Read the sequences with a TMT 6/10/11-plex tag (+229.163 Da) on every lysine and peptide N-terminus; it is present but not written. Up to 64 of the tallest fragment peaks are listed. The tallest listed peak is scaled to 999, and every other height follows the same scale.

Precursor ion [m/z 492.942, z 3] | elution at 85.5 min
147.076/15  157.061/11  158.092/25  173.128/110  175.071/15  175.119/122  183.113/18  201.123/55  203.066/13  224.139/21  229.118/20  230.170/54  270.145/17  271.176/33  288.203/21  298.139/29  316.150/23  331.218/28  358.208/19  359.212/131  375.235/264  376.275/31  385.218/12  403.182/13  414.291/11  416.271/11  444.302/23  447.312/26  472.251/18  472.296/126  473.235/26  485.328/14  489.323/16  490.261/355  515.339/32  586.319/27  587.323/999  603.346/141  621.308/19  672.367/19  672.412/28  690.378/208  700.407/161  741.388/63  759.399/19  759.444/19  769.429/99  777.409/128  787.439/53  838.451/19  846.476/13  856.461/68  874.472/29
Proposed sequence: ELDLSSLDSIR
How sure: very strong
Modified residues: only the fixed ones; Formula: C60[13C]4H110N15[15N]O23; Matched intensity: 92%; Backbone bonds with an ion: 10 of 10; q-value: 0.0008; Measured neutral mass: 1475.804 Da
Labelled peaks:
y1: 175.119
y2: 288.203
y3: 375.235
y4: 490.261
y5: 603.346
y6: 690.378
y7: 777.409
b1: 359.212
b2: 472.296
b3: 587.323
b4: 700.407
b5: 787.439
b6: 874.472
y1-NH3: 158.092
y2-NH3: 271.176
y3-NH3: 358.208
y4-H2O: 472.251
y4-NH3: 473.235
y5-NH3: 586.319
y6-H2O: 672.367
y7-H2O: 759.399
b5-H2O: 769.429
b6-H2O: 856.461
a1: 331.218
a2: 444.302
a4: 672.412
a5: 759.444
a6: 846.476
int. SS-CO: 147.076
int. SS-H2O: 157.061
int. LS-CO: 173.128
int. SS: 175.071
int. LS-H2O: 183.113
int. LS: 201.123
int. DS: 203.066
int. LD: 229.118
int. DLS-H2O: 298.139
int. DLS: 316.150
int. DLSS: 403.182
tag ion: 230.170

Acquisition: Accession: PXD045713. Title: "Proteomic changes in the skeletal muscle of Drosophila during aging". The sample was obtained from Drosophila melanogaster. Sample details: run type: fraction series; strain: w1118; material: thorax (skeletal muscle), male; mixed conditions: age 1 week and 8 weeks; fraction: 14. Digested with trypsin. Acquisition details: instrument Orbitrap Fusion, fragmentation HCD.